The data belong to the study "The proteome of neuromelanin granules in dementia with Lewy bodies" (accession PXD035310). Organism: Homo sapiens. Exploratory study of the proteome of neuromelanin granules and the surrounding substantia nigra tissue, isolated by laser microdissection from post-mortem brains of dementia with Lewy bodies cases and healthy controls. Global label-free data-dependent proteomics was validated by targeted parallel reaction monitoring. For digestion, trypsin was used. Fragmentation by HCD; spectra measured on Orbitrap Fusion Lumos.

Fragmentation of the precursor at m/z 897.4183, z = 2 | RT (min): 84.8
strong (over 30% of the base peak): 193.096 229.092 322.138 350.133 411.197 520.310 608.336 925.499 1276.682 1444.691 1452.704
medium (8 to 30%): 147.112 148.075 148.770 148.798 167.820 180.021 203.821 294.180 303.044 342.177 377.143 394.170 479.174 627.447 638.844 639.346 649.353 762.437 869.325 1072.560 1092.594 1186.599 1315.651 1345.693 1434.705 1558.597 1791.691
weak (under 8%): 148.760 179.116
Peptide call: (+57.02)-YEEENFYLEPYLK - low or YE(+57.02)EENFYLEPYLK - very low
Precursor neutral mass: 1792.822 Da
Assigned peaks, taking the likeliest candidate: y4 520.31, a1 193.10, a2 322.14, y11 1444.69, b2 350.13, y7 925.50, y10 1315.65, b6 869.33, b3 479.17, y6 762.44, y5 649.35, y9 1186.60, y8 1072.56, y1 147.11